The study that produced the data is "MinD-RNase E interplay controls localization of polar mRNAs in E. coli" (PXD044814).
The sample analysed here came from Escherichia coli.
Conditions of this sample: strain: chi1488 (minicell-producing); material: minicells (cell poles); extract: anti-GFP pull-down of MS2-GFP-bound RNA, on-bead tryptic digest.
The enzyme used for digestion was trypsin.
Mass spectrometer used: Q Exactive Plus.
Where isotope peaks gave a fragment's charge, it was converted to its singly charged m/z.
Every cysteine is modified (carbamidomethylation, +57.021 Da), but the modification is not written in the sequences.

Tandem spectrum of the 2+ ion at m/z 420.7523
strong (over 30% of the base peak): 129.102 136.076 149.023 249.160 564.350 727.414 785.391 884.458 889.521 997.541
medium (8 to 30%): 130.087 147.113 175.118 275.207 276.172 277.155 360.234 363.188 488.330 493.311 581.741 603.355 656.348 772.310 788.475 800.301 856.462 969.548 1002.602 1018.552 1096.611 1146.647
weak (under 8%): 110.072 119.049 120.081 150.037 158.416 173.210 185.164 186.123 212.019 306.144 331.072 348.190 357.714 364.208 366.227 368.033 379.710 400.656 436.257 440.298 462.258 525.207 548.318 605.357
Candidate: IYAAFKK [probable]
Precursor error: -0.6 ppm; Cleavages seen: 5 of 6; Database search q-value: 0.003; Taxon: Escherichia coli; Measured neutral mass: 839.490 Da
Marked peaks: 120.081 -> imm(F); 129.102 -> y1-H2O; 130.087 -> y1-NH3; 136.076 -> imm(Y); 147.113 -> y1; 249.160 -> a2; 275.207 -> y2; 277.155 -> b2; 306.144 -> internal YAA; 348.190 -> b3; 364.208 -> y6++; 493.311 -> y4; 564.350 -> y5; 727.414 -> y6